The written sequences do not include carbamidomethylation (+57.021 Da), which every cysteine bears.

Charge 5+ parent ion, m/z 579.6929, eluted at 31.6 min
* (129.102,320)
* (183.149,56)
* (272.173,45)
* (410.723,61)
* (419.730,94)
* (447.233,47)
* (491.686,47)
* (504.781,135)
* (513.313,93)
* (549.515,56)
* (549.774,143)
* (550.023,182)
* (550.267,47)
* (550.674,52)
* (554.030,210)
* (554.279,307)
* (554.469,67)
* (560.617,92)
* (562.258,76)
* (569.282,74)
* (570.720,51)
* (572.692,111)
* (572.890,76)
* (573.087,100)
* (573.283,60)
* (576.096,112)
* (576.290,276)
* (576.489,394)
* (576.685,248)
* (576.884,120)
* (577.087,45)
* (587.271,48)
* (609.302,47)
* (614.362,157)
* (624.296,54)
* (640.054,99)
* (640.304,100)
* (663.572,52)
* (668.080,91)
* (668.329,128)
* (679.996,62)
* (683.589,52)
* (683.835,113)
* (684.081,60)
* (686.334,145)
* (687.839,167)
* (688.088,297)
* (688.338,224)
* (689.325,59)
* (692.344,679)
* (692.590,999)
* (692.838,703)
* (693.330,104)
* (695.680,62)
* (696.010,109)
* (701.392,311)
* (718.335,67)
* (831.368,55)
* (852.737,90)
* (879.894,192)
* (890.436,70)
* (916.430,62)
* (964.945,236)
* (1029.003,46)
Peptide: KPLSERTNSSDSERSPDLGHSTQIPR - very likely
Cleavages seen: 9 of 25; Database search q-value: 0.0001; Order taken from the database: K1-P2, S4-D11, S12-D17, L18-G19, Q23-I24, P25-R26
Peak assignments: y2 (272.173); y4 (513.313); y5 (614.362); y6 (701.392); y7 2+ (419.730); y9 2+ (504.781); y15 3+ (560.617); y23 3+ (852.737); y24 3+ (890.436); b19 2+ (1029.003); b19 3+ (686.334); y7-H2O 2+ (410.723); prec-H2O 5+ (576.096); prec-NH3 5+ (576.290); prec-NH3 5+ isotope (576.489); prec-NH3 5+ 2nd isotope (576.685); prec-NH3 5+ 3rd isotope (576.884)

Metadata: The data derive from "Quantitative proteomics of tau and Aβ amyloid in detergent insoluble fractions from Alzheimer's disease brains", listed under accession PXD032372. The sample material stems from Homo sapiens. The enzyme used for digestion was Lys-N. Instrument and fragmentation method: Orbitrap Eclipse, HCD.